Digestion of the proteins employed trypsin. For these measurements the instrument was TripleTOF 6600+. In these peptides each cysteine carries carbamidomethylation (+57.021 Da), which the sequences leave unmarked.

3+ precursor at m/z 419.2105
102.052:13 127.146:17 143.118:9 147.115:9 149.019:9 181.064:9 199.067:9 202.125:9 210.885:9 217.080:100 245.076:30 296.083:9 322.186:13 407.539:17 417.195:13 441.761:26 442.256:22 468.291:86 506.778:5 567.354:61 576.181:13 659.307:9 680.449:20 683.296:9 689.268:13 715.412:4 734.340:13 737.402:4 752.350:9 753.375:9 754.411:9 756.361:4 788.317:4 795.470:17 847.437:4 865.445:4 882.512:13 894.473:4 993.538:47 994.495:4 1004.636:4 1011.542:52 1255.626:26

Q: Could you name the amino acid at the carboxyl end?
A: K = lysine.

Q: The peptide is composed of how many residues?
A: 11 amino acid residues.

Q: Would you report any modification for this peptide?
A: None to report.

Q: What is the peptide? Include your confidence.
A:
* DEESDLVAHLK (confidence 99%)

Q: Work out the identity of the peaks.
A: 147.12 is y1, 468.29 is y4, 567.35 is y5, 680.45 is y6, 795.47 is y7, 882.51 is y8, 441.76 is y8++, 1011.54 is y9, 245.08 is b2, 576.18 is b5, 689.27 is b6, 788.32 is b7, 993.54 is y9-H2O, 217.08 is a2, 322.19 is internal-AHL

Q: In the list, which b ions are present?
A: b2, b5, b6 and b7.